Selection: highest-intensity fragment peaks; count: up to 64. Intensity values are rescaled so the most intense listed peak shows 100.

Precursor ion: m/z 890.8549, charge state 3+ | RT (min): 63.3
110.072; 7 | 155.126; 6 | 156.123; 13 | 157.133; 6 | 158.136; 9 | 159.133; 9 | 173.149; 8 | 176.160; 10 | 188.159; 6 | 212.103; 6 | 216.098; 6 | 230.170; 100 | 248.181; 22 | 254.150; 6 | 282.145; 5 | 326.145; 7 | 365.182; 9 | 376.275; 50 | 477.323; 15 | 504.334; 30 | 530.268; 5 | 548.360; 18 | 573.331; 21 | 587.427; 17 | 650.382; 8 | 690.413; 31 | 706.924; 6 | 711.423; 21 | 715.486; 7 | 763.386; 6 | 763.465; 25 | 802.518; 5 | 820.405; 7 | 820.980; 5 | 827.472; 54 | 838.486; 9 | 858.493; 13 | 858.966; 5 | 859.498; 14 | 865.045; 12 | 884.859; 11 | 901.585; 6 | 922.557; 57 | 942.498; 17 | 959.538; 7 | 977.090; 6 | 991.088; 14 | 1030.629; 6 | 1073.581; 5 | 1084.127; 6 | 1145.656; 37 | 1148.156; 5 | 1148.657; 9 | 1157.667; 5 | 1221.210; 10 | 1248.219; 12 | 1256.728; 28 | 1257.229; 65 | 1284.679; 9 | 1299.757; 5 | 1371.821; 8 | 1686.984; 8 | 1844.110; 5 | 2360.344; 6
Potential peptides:
1. [+229.1629]-K[+229.1629]QSVEDILK[+229.1629]DHWQK[+229.1629] (confidence 99%)
Calculated monoisotopic mass: 2669.5676 Da
Error: -9.3 ppm
Protein match: Phosphoglucomutase-1 (PGM1, F6X8Q2)
Location: 406-419
Species: Equus caballus
Precursor neutral mass: 2669.543 Da
Order taken from the database: none
Assignments:
376.28 y1
504.33 y2
690.41 y3
827.47 y4
942.50 y5
1299.76 y6
650.38 y6++
706.92 y7++
763.47 y8++
820.98 y9++
587.43 b1
715.49 b2
802.52 b3
901.59 b4
1030.63 b5
1145.66 b6
573.33 b6++
1371.82 b8
865.05 b9++
1844.11 b10
922.56 b10++
991.09 b11++
1084.13 b12++
1148.16 b13++
884.86 precursor-H2O+++
216.10 int QS
110.07 H immonium
230.17 whole tag
1148.66 b13++ isotope

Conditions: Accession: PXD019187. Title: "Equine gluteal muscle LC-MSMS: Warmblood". The analysed material came from Equus caballus. Conditions of this sample: strain: Warmblood; material: gluteus medius muscle; mixed groups: myofibrillar myopathy and control horses in one TMT10 set; extract: RIPA buffer protein extract, tryptic peptides. Digestion was done with trypsin. These spectra were measured on Q Exactive HF.